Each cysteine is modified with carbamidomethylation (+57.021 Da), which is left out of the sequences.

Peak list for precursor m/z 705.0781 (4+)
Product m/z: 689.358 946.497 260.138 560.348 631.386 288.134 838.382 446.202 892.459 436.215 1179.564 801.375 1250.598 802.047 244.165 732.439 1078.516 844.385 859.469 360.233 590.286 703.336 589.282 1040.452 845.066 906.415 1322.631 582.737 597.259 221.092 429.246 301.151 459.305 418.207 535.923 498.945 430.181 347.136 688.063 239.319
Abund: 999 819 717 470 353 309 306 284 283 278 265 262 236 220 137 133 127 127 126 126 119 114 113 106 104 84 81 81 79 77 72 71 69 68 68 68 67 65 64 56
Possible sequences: {"TWQDCEYKDAAKAATGECTATVGKR": "90%"}
Modified residues: only the fixed ones
Mass error: -0.9 ppm
Bond coverage: 11 of 24
Protein's organism: Homo sapiens
Observed mass: 2816.283 Da
Stretches of unproven order: T1-W2, D4-A13, G16-E17, G23-R25
Explained peaks:
a2+	260.138
y5+	560.348
y6+	631.386
b2+	288.134
y8+	892.459
y11+	1179.564
y22+++	801.375
y12+	1250.598
y7+	732.439
y10+	1078.516
y3+	360.233
y11++	590.286
internal AATG	301.151
y4+	459.305

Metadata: Sample from Homo sapiens. The peptides result from digestion with trypsin. Fragmentation = HCD.